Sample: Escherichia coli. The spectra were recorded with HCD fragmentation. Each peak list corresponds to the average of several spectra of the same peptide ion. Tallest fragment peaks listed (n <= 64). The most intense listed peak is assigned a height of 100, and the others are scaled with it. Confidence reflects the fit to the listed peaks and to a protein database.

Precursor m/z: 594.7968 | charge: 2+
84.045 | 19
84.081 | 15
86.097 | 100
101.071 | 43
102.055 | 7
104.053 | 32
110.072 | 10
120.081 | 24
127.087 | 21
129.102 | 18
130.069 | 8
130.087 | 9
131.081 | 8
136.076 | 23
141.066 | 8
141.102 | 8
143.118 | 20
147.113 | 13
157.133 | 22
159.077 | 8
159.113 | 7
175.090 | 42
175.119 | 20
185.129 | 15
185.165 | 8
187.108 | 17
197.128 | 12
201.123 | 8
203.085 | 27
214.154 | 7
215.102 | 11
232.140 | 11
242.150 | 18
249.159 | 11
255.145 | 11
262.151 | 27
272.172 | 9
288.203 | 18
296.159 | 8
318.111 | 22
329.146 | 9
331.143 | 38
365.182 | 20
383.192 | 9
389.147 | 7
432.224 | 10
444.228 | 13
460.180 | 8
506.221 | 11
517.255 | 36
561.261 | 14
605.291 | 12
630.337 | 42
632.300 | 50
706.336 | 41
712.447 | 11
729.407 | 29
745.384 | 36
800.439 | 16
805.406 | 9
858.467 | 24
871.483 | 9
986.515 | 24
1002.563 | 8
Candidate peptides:
1. MADAAVLGGMPR: 99%
Elemental formula: C49H85N15O15S2 | Intensity explained: 38% | Backbone bonds with an ion: 8 of 11 | Protein: Pyrroline-5-carboxylate reductase (proC, P0A9L8) | Order not fixed by the main ion series: M1-A2, G8-M10
Peak identities: 86.097 is imm(L/I), 630.337 is y6, 175.090 is a2, 517.255 is y5, 104.053 is imm(M), 729.407 is y7, 203.085 is b2, 986.515 is y10, 318.111 is b3, 175.119 is y1, 242.150 is int. AAV, 800.439 is y8, 255.145 is y2-17, 871.483 is y9, 329.146 is int. ADAA, 272.172 is y2, 460.180 is b5, 389.147 is b4